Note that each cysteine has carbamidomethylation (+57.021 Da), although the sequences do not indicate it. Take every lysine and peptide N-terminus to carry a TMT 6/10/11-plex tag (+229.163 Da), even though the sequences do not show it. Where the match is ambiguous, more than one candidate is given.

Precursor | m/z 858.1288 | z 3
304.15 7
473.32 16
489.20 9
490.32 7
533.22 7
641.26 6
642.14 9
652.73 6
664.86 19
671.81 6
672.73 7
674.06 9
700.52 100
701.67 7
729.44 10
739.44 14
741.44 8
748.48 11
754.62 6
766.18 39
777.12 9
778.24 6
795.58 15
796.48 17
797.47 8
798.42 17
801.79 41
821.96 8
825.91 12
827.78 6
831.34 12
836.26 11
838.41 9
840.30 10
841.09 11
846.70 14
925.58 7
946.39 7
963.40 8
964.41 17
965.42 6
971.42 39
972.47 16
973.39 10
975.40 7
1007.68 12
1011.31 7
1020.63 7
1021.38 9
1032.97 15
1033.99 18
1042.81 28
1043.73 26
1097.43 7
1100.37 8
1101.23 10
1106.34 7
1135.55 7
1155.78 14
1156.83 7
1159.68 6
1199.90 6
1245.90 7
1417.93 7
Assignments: 533.22 is y4, 971.42 is y8, 1042.81 is y9 +A, 1155.78 is y10 +L, 1007.68 is y20²⁺, 672.73 is b4, 729.44 is b5 +G, 1245.90 is b11, 674.06 is b12²⁺ +T, 1417.93 is b13 +A, 766.18 is b14²⁺ +L, 801.79 is b15²⁺ +A, 964.41 is b18²⁺ +DPL, 1020.63 is b19²⁺ +L, 1199.90 is b22²⁺ +CTP, 741.44 is y6-H2O, 700.52 is b13-H2O²⁺, 972.47 is y8 iso1, 1156.83 is y10 iso1
Best match: ESILGMTGGGLTALADPLLCTPR
Assignment confidence: high, 90%
Mods: only the fixed ones
Formula: C108[13C]4H191N28[15N]O35S2
Monoisotopic mass: 2571.3603 Da
Error: +1.6 ppm
Share of listed intensity explained: 46%
Protein match: AAA ATPase midasin (PAPYR_4090, A0ABQ8UKG5)
Taxon: Paratrimastix pyriformis
Measured neutral mass: 2571.365 Da
Order taken from the database: E1-I3, M6-L11, D16-L18, C20-P22

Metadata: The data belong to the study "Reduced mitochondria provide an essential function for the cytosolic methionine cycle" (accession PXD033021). The sample was obtained from Paratrimastix pyriformis. Sample details: material: cells; tmt channels: differential centrifugation subcellular fractions (LOPIT). Proteins were subjected to digestion with trypsin. Acquired on Orbitrap Fusion with CID. Fragment tolerance: 0.5 m/z.